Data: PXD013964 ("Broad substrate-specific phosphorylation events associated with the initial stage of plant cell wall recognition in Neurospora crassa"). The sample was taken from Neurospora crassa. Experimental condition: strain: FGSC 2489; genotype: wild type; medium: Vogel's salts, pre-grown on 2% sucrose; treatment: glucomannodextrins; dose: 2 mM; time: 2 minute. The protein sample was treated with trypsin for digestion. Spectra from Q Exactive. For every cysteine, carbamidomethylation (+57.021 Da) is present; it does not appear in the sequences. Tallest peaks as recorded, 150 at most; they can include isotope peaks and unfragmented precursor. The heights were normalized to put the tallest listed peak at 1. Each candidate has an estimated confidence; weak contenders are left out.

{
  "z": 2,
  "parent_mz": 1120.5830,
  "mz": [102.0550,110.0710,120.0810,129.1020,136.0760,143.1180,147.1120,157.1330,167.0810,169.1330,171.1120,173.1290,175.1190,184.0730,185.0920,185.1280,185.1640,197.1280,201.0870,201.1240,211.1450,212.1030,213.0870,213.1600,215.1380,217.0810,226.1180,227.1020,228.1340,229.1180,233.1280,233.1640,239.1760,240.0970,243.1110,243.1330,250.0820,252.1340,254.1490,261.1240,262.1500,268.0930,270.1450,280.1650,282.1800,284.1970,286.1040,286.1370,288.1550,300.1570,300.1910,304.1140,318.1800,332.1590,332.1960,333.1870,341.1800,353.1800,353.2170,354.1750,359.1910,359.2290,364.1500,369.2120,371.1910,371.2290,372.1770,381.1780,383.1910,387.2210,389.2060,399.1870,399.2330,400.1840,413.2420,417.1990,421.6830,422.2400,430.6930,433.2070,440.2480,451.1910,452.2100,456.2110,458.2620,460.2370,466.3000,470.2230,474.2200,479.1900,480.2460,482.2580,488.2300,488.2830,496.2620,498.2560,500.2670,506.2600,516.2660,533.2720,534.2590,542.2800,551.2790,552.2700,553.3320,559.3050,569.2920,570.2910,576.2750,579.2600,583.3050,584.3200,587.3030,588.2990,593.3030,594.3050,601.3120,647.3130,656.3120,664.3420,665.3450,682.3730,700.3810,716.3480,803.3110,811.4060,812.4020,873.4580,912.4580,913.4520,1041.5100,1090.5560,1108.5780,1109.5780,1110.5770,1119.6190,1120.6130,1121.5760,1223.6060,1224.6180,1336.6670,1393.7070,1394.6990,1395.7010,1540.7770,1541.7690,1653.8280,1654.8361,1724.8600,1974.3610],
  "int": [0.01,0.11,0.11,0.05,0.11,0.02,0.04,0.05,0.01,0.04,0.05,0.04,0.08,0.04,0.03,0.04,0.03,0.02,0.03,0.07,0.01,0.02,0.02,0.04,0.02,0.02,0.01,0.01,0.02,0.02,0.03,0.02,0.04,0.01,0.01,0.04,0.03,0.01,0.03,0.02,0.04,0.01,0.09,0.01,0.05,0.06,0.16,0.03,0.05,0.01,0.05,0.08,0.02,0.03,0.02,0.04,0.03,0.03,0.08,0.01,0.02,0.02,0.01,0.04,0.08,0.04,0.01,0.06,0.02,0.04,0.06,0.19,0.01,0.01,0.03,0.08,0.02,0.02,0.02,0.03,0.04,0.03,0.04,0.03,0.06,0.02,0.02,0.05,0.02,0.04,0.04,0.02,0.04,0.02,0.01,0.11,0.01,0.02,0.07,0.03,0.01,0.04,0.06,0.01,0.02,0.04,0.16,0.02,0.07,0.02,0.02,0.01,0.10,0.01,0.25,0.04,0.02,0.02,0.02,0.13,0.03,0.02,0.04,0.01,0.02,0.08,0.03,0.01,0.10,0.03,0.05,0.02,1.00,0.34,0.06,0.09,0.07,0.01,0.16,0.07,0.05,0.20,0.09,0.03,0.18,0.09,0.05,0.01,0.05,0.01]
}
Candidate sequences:
1. ESSLVAIFGIDPVTFAPYASR [confident, 99%]
Modified residues: none
Molecular formula: C104H158N24O31
Calculated mass: 2239.1525 Da
Error: -0.5 ppm
Backbone bonds with an ion: 16 of 20
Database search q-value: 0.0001
Measured neutral mass: 2239.151 Da
Order taken from the database: E1-S2, G9-I10, P12-V13, P17-Y18
Fragment annotation: 102.0550 (a1) | 120.0810 (imm. F) | 136.0760 (imm. Y) | 143.1180 (int(VA-CO)) | 157.1330 (int(AI-CO)) | 169.1330 (int(PV-CO)) | 171.1120 (int(VA)) | 173.1290 (int(SL-CO)) | 175.1190 (y1) | 185.0920 (int(DP-CO)) | 185.1280 (int(AI)) | 185.1640 (int(LV-CO)) | 197.1280 (int(PV)) | 201.1240 (int(SL)) | 213.0870 (int(DP)) | 213.1600 (int(LV)) | 217.0810 (b2) | 229.1180 (int(ID)) | 233.1280 (int(PY-CO)) | 261.1240 (int(PY)) | 262.1500 (y2) | 270.1450 (int(SSL-H2O)) | 282.1800 (int(SLV-H2O)) | 284.1970 (int(LVA)) | 286.1040 (b3-H2O) | 286.1370 (int(GID)) | 288.1550 (int(SSL)) | 300.1910 (int(SLV)) | 304.1140 (b3) | 318.1800 (int(IFG)) | 332.1590 (int(APY)) | 332.1960 (int(AIF)) | 333.1870 (y3) | 371.2290 (int(SLVA)) | 383.1910 (int(GIDP)) | 387.2210 (int(SSLV)) | 399.1870 (b4-H2O) | 417.1990 (b4) | 433.2070 (int(FGID)) | 498.2560 (b5-H2O) | 516.2660 (b5) | 559.3050 (a6) | 569.2920 (b6-H2O) | 570.2910 (b6-H2O+i) | 576.2750 (y5-NH3) | 587.3030 (b6) | 593.3030 (y5) | 594.3050 (y5+i) | 647.3130 (y6-NH3) | 664.3420 (y6) | 665.3450 (y6+i) | 682.3730 (b7-H2O) | 700.3810 (b7) | 811.4060 (y7) | 812.4020 (y7+i) | 912.4580 (y8) | 1090.5560 (y10-H2O) | 1108.5780 (y10) | 1109.5780 (y10+i) | 1110.5770 (y10+2i) | 1223.6060 (y11) | 1224.6180 (y11+i) | 1393.7070 (y13) | 1394.6990 (y13+i) | 1395.7010 (y13+2i) | 1540.7770 (y14) | 1541.7690 (y14+i)